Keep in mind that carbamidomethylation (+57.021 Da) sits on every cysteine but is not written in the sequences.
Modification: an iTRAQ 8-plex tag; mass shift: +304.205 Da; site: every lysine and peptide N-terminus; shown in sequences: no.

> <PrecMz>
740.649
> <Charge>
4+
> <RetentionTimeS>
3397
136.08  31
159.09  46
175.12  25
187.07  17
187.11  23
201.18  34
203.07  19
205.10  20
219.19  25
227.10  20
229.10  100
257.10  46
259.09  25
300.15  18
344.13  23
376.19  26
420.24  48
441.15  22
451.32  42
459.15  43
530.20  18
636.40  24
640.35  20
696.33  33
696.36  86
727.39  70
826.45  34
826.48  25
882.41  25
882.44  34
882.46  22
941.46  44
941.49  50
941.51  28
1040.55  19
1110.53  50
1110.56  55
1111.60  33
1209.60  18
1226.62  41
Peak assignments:
451.32: y1 +K
636.40: y3 +NA
420.24: b1 +D
882.44: b4 +FEW
1110.53: b6 +ID
1209.60: b7 +V
159.09: imm(W)
First choice: DFEWIDVFGAAPESATGLLNAK [high]
Modifications: only the fixed ones
Chemical formula: C122[13C]14H207N31[15N]2O40
Backbone bonds with an ion: 6 of 21

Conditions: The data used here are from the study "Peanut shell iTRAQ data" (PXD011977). The sample comes from Arachis hypogaea. The sample: run type: fraction series; material: shell; extract: high-pH reversed-phase peptide fraction; itraq channels: mixed treatment conditions. The peptides come from proteins digested with trypsin. The instrument used was TripleTOF 5600.